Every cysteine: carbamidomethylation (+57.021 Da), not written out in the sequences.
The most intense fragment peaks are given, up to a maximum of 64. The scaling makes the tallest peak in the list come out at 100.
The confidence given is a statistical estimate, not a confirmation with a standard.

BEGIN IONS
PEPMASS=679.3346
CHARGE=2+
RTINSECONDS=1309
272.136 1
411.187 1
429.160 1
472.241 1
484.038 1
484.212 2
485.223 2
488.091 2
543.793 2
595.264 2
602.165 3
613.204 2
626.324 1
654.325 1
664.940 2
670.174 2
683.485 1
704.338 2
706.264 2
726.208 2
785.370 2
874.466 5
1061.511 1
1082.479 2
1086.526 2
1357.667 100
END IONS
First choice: RDPDGLAAQVCR (90%)
PTMs: only the fixed ones
Theoretical neutral mass: 1356.6568 Da
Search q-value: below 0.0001
Source protein: Acetyltransferase (CCNA_01389, A0A0H3C7T6)
Measured neutral mass: 1356.655 Da
Ion assignments:
m/z 272.136: b2
m/z 484.212: b4
m/z 626.324: a6
m/z 654.325: b6
m/z 704.338: y6
m/z 874.466: y8
m/z 1086.526: y10
m/z 1357.667: precursor

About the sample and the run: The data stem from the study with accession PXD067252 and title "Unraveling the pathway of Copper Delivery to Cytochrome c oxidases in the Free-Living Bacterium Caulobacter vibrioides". Sample organism: Caulobacter vibrioides NA1000. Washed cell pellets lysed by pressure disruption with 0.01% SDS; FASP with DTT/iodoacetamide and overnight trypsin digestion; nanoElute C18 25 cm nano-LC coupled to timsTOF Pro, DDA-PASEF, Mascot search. The sample: strain: NA1000; material: whole cells. The digestion used trypsin. The instrument used was timsTOF Pro.